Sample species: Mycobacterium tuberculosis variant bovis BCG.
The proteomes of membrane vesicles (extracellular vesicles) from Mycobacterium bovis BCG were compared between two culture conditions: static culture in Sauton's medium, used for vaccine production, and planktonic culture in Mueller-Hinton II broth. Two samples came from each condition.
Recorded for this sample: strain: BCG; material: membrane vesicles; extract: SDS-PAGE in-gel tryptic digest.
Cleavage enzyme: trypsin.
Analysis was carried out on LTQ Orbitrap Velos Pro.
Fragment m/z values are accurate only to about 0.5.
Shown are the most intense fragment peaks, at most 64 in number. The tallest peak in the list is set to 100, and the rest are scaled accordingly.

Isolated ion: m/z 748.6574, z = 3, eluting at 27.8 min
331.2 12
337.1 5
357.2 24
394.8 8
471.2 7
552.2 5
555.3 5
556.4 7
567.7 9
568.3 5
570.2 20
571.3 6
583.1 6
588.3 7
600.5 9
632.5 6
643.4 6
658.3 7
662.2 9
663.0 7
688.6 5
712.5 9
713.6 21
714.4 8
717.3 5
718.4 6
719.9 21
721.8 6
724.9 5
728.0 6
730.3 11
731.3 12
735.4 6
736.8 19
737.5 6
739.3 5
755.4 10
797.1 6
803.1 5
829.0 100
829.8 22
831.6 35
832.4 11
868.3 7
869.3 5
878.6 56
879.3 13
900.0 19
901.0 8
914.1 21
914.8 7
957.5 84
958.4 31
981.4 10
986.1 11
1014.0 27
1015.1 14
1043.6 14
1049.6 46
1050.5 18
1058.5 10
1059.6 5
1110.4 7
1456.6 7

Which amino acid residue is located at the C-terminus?
R, arginine.

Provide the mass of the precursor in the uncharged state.
Take the m/z, subtract 1.00728, multiply what remains by 3, and you get 2242.950 Da.

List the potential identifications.
GTDGSAVFADSNGPHGMSSM[Oxidation]FR
Match confidence: 0.95

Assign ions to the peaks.
829.0 -> y15 2+, 957.5 -> y18 2+, 878.6 -> y16 2+, 831.6 -> y7, 914.1 -> y17 2+, 719.9 -> y13 2+, 570.2 -> b7-H2O, 1043.6 -> y20 2+, 879.3 -> b19-H2O 2+, 331.2 -> b4, 986.1 -> y19 2+, 832.4 -> y7 isotope, 755.4 -> y14 2+, 662.2 -> y12 2+, 471.2 -> b6-H2O, 556.4 -> y4, 588.3 -> b7, 735.4 -> b8, 571.3 -> b7-H2O isotope, 643.4 -> y5, 717.3 -> b8-H2O

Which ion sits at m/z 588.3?
Assignment for m/z 588.3: b7, i.e. the first 7 residues (GTDGSAV), charge 1+.

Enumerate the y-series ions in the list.
y4, y5, y7, y12, y13, y14, y15, y16, y17, y18, y19 and y20.

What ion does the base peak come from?
The peak at m/z 829.0 is the ion y15 2+, which here means the last 15 residues (FADSNGPHGMSSMFR), charge 2+.